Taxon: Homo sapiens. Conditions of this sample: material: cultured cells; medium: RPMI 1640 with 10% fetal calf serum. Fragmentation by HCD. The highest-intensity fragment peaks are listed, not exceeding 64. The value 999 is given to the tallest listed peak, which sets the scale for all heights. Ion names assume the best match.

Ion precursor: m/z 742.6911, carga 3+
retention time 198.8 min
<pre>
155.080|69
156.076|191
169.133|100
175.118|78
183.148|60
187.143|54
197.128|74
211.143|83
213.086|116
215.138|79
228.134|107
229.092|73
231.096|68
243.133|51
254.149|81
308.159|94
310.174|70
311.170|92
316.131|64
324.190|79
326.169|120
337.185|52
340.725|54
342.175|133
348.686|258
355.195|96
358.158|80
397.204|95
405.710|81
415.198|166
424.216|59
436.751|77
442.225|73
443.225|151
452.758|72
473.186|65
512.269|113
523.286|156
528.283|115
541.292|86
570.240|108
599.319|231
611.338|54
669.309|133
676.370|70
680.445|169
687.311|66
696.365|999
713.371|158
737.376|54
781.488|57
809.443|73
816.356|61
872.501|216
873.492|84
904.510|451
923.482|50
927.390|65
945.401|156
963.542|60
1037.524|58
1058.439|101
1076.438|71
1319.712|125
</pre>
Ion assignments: {"y1 +H": 156.076, "y3 +SV": 342.175, "y4 +T": 443.225, "y6 +GV": 599.319, "y7 +P": 696.365, "y7(2+)": 348.686, "y8 +L": 809.443, "y9 +N": 923.482, "y10 +N": 1037.524, "b2 +ET": 231.096, "b6": 687.311, "b7 +E": 816.356, "b8 +E": 945.401, "b9 +M": 1076.438, "b2-H2O": 213.086, "b3-H2O": 326.169, "b5-H2O": 570.240, "b6-H2O": 669.309, "b8-H2O": 927.390, "b9-H2O": 1058.439, "int(PG)": 155.080, "int(LP-CO)": 183.148, "int(TI-CO)": 187.143, "int(TI-H2O)": 197.128, "int(LP)": 211.143, "int(TI)": 215.138, "int(LN)": 228.134, "int(NN)": 229.092, "int(IE)": 243.133, "int(PGV)": 254.149, "int(PGVT)": 355.195, "int(IED)": 358.158, "int(PGVTS)": 442.225, "int(EDVE)": 473.186, "int(PGVTSV)": 541.292}
Possible identities:
1. ETIEDVEEMLNNLPGVTSVH, 99%
Modified residues: none
Chemical formula: C94H152N24O36S
Calculated monoisotopic mass: 2225.0522 Da
Precursor mass error: -0.3 ppm
Explained intensity: 58%
Protein match: 26S proteasome non-ATPase regulatory subunit 13 (PSMD13, Q9UNM6)
Protein positions: 133-152
Measured neutral mass: 2225.051 Da